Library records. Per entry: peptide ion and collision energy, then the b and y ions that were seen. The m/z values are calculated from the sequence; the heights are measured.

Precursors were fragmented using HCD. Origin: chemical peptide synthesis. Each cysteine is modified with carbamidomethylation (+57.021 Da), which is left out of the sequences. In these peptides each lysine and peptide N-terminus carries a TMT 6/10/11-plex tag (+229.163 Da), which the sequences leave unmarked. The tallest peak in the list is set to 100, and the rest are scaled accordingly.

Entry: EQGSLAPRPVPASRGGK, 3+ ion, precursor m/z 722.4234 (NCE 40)
815.446[100][b6] 1097.663[91][y9]
359.213[65][b1] 744.409[63][b5]
895.497[60][b16++] 534.804[58][b8++]
631.325[56][b4] 904.029[49][y16++]
490.319[39][y3] 487.271[30][b2]
549.335[25][y9++] 451.274[21][y7++]
544.293[21][b3] 675.912[21][y11++]
376.276[19][y1] 839.999[18][y15++]
632.864[12][b10++] 711.431[12][y12++]
433.297[9][y2]

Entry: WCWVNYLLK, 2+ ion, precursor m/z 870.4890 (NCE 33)
376.276[100][y1] 416.250[64][b1]
489.360[56][y2] 879.550[52][y5]
861.428[51][b4] 576.280[44][b2]
762.359[34][b3] 602.444[31][y3]
765.507[24][y4] 975.471[24][b5]
978.619[23][y6] 1138.534[21][b6]
1251.618[21][b7] 1324.729[20][y8]
1164.698[16][y7] 1364.702[13][b8]

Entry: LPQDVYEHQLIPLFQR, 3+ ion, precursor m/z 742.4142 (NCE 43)
683.393[100][b4] 343.254[68][b1]
660.383[63][y5] 782.461[46][b5]
175.119[40][y1] 886.551[34][y7]
1074.567[33][b7] 773.467[24][y6]
1014.609[23][y8] 945.524[19][b6]
670.346[16][b9++] 606.317[14][b8++]
568.366[11][b3] 1151.668[10][y9]
450.246[5][y3] 303.178[4][y2]

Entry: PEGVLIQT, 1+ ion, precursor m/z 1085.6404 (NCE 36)
612.355[100][b4] 725.440[86][b5]
513.287[65][b3] 456.266[32][b2]
838.524[25][b6] 966.582[10][b7]
248.124[1][y2]

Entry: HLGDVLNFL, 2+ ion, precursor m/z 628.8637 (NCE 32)
376.219[100][b5++] 489.782[90][b7++]
751.430[62][b5] 652.362[54][b4]
326.684[51][b4++] 432.761[48][b6++]
978.557[41][b7] 864.514[40][b6]
279.170[33][y2] 563.316[28][b8++]
367.229[12][b1] 480.313[10][b2]
537.335[5][b3] 393.213[3][y3]
132.102[2][y1] 1125.625[2][b8]

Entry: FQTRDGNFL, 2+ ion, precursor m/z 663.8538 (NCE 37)
439.240[100][b5++] 505.297[72][b2]
377.239[66][b1] 524.772[54][b7++]
279.170[40][y2] 950.469[38][y8]
606.345[36][b3] 598.307[30][b8++]
381.727[26][b4++] 822.410[18][y7]
132.102[14][y1] 721.363[14][y6]
1048.537[10][b7] 467.751[8][b6++]
877.473[4][b5]

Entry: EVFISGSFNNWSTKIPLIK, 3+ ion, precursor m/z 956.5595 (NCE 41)
359.213[100][b1] 605.350[69][b3]
458.281[64][b2] 376.276[55][y1]
699.497[43][y4] 718.434[27][b4]
489.360[23][y2] 805.466[12][b5]
949.519[12][b7] 862.487[10][b6]
602.444[6][y3] 1210.631[6][b9]
812.581[5][y5] 1324.673[5][b10]
1096.588[2][b8]